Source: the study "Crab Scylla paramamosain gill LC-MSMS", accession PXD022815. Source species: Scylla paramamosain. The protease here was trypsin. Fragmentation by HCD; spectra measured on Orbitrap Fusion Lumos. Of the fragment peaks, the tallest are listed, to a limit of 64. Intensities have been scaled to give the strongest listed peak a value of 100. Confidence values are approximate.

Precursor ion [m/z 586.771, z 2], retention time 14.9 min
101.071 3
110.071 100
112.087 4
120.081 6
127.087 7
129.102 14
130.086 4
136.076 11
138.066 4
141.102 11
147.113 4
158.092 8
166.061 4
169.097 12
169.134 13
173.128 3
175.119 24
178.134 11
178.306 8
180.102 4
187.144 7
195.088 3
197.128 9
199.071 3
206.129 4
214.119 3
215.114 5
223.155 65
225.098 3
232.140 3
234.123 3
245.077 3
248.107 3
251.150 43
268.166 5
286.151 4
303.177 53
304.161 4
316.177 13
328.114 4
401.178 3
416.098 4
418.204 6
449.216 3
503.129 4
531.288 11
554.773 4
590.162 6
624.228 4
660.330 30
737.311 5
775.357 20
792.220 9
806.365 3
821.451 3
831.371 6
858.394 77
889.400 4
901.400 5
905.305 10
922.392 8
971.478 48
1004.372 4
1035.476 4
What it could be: {"HLM[Oxidation]DELDAGR": "confident"}
Modifications: oxidation on M3 | Formula: C47H77N15O18S | Intensity explained: 68% | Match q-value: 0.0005 | Order not shown by the fragments: none
Identified fragments:
101.071 3 n/a
110.071 100 imm H
112.087 4 imm R-NH3
120.081 6 n/a
127.087 7 n/a
129.102 14 n/a
130.086 4 n/a
136.076 11 n/a
138.066 4 n/a
141.102 11 n/a
147.113 4 n/a
158.092 8 y1-NH3
166.061 4 n/a
169.097 12 n/a
169.134 13 n/a
173.128 3 n/a
175.119 24 y1
178.134 11 n/a
178.306 8 n/a
180.102 4 n/a
187.144 7 n/a
195.088 3 n/a
197.128 9 n/a
199.071 3 n/a
206.129 4 n/a
214.119 3 n/a
215.114 5 y2-NH3
223.155 65 a2
225.098 3 n/a
232.140 3 y2
234.123 3 n/a
245.077 3 DE internal
248.107 3 n/a
251.150 43 b2
268.166 5 n/a
286.151 4 y3-NH3
303.177 53 y3
304.161 4 n/a
316.177 13 n/a
328.114 4 n/a
401.178 3 y4-NH3
416.098 4 n/a
418.204 6 y4
449.216 3 b4-CH4SO
503.129 4 n/a
531.288 11 y5
554.773 4 precursor-CH4SO++
590.162 6 n/a
624.228 4 n/a
660.330 30 y6
737.311 5 n/a
775.357 20 y7
792.220 9 n/a
806.365 3 b7-CH4SO
821.451 3 n/a
831.371 6 n/a
858.394 77 y8-CH4SO
889.400 4 n/a
901.400 5 n/a
905.305 10 n/a
922.392 8 y8
971.478 48 y9-CH4SO
1004.372 4 n/a
1035.476 4 y9